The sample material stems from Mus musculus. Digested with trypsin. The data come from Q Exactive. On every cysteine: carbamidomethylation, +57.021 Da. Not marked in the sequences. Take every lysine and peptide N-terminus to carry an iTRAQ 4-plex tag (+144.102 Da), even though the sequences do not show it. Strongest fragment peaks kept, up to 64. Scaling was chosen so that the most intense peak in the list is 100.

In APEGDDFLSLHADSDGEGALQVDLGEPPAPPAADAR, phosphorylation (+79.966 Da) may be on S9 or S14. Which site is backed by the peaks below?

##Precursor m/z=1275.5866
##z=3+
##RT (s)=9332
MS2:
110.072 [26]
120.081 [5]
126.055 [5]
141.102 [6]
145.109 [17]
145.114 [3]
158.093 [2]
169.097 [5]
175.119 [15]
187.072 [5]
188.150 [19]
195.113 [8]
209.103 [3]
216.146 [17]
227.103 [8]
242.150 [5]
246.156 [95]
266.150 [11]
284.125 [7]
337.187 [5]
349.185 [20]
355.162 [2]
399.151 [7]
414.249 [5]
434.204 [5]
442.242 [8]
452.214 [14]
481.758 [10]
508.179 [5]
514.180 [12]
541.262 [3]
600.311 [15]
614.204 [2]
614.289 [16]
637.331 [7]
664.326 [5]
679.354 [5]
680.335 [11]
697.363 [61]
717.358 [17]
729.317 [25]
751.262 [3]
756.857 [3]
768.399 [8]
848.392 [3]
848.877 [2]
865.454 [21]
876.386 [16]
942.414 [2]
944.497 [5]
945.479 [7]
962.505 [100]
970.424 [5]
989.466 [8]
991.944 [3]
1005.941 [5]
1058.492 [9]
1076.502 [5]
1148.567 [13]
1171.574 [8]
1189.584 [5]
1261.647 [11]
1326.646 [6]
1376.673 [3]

Ion evidence (b13^2 at 756.857, b9 at 1076.502 and b10 at 1189.584) fits S14, not S9. The residue carrying it is S14: APEGDDFLSLHADS[+79.9663]DGEGALQVDLGEPPAPPAADAR.

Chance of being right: 99%
Peak assignments: [(110.072, "imm(H)"), (120.081, "imm(F)"), (141.102, "int. PA-28"), (145.109, "cleaved tag"), (158.093, "y1-17"), (169.097, "int. PA"), (175.119, "y1"), (187.072, "int. EG"), (188.150, "a1"), (195.113, "int. PP"), (209.103, "int. HA"), (216.146, "b1"), (227.103, "int. PE"), (242.150, "int. LQ"), (246.156, "y2"), (266.150, "int. PPA"), (284.125, "int. PEG"), (337.187, "int. APPA"), (349.185, "y7^2"), (355.162, "int. PAAD"), (399.151, "int. PEGD"), (414.249, "a3"), (442.242, "b3"), (452.214, "int. PPAAD"), (481.758, "y10^2"), (514.180, "int. PEGDD"), (600.311, "y6"), (614.289, "b5"), (679.354, "y7-18"), (680.335, "y7-17"), (697.363, "y7"), (729.317, "b6"), (756.857, "b13^2"), (768.399, "y8"), (848.392, "a7"), (848.877, "b15-98^2"), (865.454, "y9"), (876.386, "b7"), (944.497, "y10-18"), (945.479, "y10-17"), (962.505, "y10"), (970.424, "b18-98^2"), (989.466, "b8"), (1005.941, "b19-98^2"), (1058.492, "b9-18"), (1076.502, "b9"), (1148.567, "y12"), (1171.574, "b10-18"), (1189.584, "b10"), (1261.647, "y13"), (1326.646, "b11"), (1376.673, "y14")]